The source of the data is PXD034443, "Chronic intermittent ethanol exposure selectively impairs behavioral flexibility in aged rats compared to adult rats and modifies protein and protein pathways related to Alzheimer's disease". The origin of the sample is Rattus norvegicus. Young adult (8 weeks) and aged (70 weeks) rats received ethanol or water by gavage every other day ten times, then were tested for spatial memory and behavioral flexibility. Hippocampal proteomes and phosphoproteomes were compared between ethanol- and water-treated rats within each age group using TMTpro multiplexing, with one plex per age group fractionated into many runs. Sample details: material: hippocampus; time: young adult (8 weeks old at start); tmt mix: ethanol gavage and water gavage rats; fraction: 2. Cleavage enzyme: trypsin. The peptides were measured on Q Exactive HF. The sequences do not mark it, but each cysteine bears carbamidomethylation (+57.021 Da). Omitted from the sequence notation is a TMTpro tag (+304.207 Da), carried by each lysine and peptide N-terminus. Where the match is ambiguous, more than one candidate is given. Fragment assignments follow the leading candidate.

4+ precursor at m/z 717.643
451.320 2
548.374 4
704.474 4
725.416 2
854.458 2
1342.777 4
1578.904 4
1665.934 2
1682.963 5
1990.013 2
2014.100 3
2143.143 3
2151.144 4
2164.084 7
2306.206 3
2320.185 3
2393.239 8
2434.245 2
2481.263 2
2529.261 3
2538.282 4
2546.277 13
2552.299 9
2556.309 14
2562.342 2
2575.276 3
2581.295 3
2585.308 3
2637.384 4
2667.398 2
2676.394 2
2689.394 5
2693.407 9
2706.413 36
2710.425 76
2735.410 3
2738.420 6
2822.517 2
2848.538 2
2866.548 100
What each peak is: 451.320 (y1 +K); 548.374 (y2 +P); 704.474 (y3 +R); 1342.777 (y10); 1682.963 (y13 +SPR); 2014.100 (y16 +TTE); 2143.143 (y17 +E); 2306.206 (y18 +Y); 2393.239 (y19 +S); 725.416 (b4); 854.458 (b5 +E); 2164.084 (b18); 2320.185 (b19 +R); 1578.904 (y12-NH3); 1665.934 (y13-NH3)
Call: GLSYETTESPRPVGQAADRPK - strong
Mods: only the fixed ones; Molecular formula: C112[13C]14H205N31[15N]4O40; Calculated monoisotopic mass: 2866.5434 Da; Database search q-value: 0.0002